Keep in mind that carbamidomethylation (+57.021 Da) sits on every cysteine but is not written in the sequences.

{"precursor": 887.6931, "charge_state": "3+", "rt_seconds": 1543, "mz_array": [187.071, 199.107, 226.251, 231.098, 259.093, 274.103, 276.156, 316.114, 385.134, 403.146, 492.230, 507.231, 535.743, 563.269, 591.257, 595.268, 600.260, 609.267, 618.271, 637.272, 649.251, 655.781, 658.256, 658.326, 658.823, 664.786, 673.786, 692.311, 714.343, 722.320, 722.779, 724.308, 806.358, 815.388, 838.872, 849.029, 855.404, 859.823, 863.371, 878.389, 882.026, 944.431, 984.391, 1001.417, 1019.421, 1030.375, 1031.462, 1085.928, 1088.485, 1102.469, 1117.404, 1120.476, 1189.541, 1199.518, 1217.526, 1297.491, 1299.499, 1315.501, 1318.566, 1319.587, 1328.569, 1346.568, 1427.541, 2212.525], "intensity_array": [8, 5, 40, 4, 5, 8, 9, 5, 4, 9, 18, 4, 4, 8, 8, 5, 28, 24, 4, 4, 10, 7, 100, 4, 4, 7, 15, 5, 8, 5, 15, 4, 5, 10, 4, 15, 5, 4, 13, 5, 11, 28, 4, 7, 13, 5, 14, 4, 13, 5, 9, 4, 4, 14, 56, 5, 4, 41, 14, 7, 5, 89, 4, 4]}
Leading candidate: AVREEETESGEEPTSS[Phospho]GNEASEEK
Chance of being right: 0.90
Close rivals: AVREEETESGEEPTS[Phospho]SGNEASEEK (0.10)
The fragments leave the site open.
Elemental formula: C101H162N29O53P | Monoisotopic mass: 2660.0610 Da | Mass error: -1.3 ppm | Explained intensity: 79% | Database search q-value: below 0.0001 | Residues whose order the peaks leave open: A1-E6, S21-E22, E23-K24
Peak assignments (best match):
| m/z | ion |
|---|---|
| 187.071 | int. GE |
| 199.107 | int. PT |
| 231.098 | int. ET |
| 259.093 | int. EE |
| 274.103 | int. ESG |
| 276.156 | y2 |
| 316.114 | int. GEE |
| 403.146 | int. ESGE |
| 492.230 | y4 |
| 507.231 | b9-H2O^2 |
| 535.743 | b10-H2O^2 |
| 563.269 | y5 |
| 600.260 | b11-H2O^2 |
| 609.267 | b11^2 |
| 649.251 | y12-H2O^2 |
| 658.256 | y12^2 |
| 664.786 | b12-H2O^2 |
| 673.786 | b12^2 |
| 692.311 | y6 |
| 714.343 | b6 |
| 722.320 | b13^2 |
| 722.779 | y13^2 |
| 806.358 | y7 |
| 815.388 | b7 |
| 863.371 | y8 |
| 882.026 | precursor-NH3^3 |
| 944.431 | b8 |
| 1019.421 | y10-H3PO4 |
| 1030.375 | y9 |
| 1031.462 | b9 |
| 1088.485 | b10 |
| 1117.404 | y10 |
| 1120.476 | y11-H3PO4 |
| 1199.518 | b11-H2O |
| 1217.526 | b11 |
| 1297.491 | y12-H2O |
| 1315.501 | y12 |
| 1328.569 | b12-H2O |
| 1346.568 | b12 |

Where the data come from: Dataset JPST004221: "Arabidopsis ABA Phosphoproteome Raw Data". organism=Arabidopsis thaliana. Sample details: strain: Col-0; genotype: wild type; material: root; treatment: abscisic acid (ABA); dose: 50 µM; time: 0 min; extract: phosphopeptide enrichment (HAMMOC). The enzyme used for digestion was trypsin. Tandem mass spectra were obtained on Q Exactive by means of HCD fragmentation.